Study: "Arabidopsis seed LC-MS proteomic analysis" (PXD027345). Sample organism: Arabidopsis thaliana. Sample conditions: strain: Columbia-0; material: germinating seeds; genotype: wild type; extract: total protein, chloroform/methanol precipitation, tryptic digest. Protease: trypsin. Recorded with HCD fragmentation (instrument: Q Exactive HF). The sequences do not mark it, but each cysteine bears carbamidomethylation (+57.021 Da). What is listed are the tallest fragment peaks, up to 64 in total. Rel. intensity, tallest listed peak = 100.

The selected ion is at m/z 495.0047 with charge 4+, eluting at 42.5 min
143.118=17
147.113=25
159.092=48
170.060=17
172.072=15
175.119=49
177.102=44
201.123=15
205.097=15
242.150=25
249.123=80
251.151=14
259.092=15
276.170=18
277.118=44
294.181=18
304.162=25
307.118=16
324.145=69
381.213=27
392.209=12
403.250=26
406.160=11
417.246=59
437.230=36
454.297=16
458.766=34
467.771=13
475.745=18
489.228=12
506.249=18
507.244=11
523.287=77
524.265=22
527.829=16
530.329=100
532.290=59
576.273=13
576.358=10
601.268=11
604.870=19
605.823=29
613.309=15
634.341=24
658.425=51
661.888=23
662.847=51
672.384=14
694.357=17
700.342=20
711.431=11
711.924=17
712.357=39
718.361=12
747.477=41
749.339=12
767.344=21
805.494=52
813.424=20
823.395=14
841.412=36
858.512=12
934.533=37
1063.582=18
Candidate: WHLSEGGFEEFKLLER
Posterior probability: 0.99
PTMs: none
Chemical formula: C92H133N23O26
Monoisotopic mass: 1975.9792 Da
Mass error: +5.3 ppm
Explained intensity: 67%
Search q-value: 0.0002
Order not fixed by the main ion series: W1-H2
Fragment matches:
143.118=17 <?>
147.113=25 <?>
159.092=48 <immonium W>
170.060=17 <?>
172.072=15 <?>
175.119=49 <y1>
177.102=44 <internal-GF-28>
201.123=15 <internal-LS>
205.097=15 <internal-GF>
242.150=25 <?>
249.123=80 <internal-FE-28>
251.151=14 <internal-HL>
259.092=15 <internal-EE>
276.170=18 <internal-FK>
277.118=44 <internal-FE>
294.181=18 <?>
304.162=25 <y2>
307.118=16 <?>
324.145=69 <b2>
381.213=27 <?>
392.209=12 <?>
403.250=26 <y6^2+>
406.160=11 <internal-FEE>
417.246=59 <y3>
437.230=36 <b3>
454.297=16 <?>
458.766=34 <y7-18^2+>
467.771=13 <y7^2+>
475.745=18 <?>
489.228=12 <?>
506.249=18 <b4-18>
507.244=11 <?>
523.287=77 <y8-18^2+>
524.265=22 <b4>
527.829=16 <?>
530.329=100 <y4>
532.290=59 <y8^2+>
576.273=13 <?>
576.358=10 <?>
601.268=11 <?>
604.870=19 <?>
605.823=29 <y9^2+>
613.309=15 <?>
634.341=24 <y10^2+>
658.425=51 <y5>
661.888=23 <?>
662.847=51 <y11^2+>
672.384=14 <?>
694.357=17 <?>
700.342=20 <?>
711.431=11 <?>
711.924=17 <?>
712.357=39 <?>
718.361=12 <y12-18^2+>
747.477=41 <?>
749.339=12 <b7-18>
767.344=21 <b7>
805.494=52 <y6>
813.424=20 <?>
823.395=14 <?>
841.412=36 <?>
858.512=12 <?>
934.533=37 <y7>
1063.582=18 <y8>